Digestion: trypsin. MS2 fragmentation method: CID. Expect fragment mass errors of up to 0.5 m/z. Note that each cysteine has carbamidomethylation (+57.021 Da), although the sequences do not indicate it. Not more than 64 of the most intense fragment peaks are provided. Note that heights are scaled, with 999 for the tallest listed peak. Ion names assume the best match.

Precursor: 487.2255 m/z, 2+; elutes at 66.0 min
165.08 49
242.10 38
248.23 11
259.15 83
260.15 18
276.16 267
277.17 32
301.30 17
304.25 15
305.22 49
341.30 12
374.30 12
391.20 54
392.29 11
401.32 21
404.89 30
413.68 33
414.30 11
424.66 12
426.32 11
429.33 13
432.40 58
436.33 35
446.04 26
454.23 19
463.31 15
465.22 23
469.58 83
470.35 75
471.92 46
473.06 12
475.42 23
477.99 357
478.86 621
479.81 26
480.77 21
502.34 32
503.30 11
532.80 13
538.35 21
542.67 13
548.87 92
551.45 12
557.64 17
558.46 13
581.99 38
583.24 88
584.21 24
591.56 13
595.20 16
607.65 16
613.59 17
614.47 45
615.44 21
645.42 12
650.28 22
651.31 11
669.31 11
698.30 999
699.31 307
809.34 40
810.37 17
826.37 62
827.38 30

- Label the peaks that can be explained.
  305.22 = y3; 436.33 = y4; 583.24 = y5; 698.30 = y6; 826.37 = y7; 413.68 = y7++; 276.16 = b2; 391.20 = b3; 538.35 = b4; 827.38 = b7; 259.15 = b2-NH3; 477.99 = p-H2O++; 392.29 = b3 13C; 584.21 = y5 13C; 699.31 = y6 13C

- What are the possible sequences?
  FQDFMSAK
Probability: 99%
Close rivals: none